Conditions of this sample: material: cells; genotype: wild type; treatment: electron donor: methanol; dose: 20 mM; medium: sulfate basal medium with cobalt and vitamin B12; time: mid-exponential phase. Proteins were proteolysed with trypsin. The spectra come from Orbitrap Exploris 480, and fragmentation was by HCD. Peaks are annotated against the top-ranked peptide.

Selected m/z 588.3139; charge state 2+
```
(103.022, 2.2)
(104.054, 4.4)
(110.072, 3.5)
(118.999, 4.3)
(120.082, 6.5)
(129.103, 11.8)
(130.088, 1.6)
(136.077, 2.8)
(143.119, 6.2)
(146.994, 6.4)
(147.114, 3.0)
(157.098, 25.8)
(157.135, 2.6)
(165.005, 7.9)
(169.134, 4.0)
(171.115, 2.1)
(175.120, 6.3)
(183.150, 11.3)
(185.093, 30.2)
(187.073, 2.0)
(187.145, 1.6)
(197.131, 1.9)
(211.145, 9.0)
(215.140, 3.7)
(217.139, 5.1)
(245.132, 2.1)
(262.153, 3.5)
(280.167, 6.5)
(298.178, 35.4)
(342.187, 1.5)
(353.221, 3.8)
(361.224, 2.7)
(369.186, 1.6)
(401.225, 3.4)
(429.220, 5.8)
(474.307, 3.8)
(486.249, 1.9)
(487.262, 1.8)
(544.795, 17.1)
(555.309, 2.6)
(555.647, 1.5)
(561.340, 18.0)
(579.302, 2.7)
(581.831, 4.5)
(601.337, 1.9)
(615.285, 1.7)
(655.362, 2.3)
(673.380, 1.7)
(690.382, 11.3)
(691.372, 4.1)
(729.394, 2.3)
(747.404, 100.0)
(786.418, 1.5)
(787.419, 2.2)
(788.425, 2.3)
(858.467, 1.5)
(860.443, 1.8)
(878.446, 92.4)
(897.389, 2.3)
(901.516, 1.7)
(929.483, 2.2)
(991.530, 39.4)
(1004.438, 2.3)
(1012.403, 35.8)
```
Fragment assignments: 175.120 is y1, 262.153 is y2, 361.224 is y3, 474.307 is y4, 561.340 is y5, 690.382 is y6, 747.404 is y7, 878.446 is y8, 991.530 is y9, 544.795 is y10++, 185.093 is b2, 298.178 is b3, 429.220 is b4, 615.285 is b6, 729.394 is y7-H2O, 860.443 is y8-H2O, 487.262 is y9-H2O++, 280.167 is b3-H2O, 157.098 is a2, 401.225 is a4, 579.302 is parent-H2O++, 183.150 is int(PL-CO), 187.073 is int(GE), 211.145 is int(PL), 217.139 is int(LM-CO), 245.132 is int(LM), 342.187 is int(PLM), 104.054 is Imm-M
Candidate sequences:
  SPLMGESLVSR, probability 99%
Calculated mass: 1174.6016 Da
Intensity explained: 75%
Observed mass: 1174.613 Da
Residues the ladder does not order: none